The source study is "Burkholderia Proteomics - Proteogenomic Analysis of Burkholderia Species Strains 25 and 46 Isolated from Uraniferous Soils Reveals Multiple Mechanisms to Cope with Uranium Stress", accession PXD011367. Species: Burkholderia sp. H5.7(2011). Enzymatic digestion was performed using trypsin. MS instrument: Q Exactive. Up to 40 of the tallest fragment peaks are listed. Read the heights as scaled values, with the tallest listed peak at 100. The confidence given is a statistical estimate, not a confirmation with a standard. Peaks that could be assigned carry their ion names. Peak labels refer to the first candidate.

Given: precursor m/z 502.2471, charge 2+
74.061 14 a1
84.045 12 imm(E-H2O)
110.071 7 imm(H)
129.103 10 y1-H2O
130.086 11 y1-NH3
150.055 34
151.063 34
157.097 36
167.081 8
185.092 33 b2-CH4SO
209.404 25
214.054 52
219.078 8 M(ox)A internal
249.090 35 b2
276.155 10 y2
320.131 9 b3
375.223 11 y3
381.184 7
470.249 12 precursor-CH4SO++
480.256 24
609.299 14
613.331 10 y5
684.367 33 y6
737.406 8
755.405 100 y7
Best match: TM(ox)AATHVEK
Conf.: confident
Modifications: oxidation on M2
Intensity explained: 57%
Bonds covered: 5 of 8
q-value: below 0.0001
Order taken from the database: T1-M2, T5-H6, E8-K9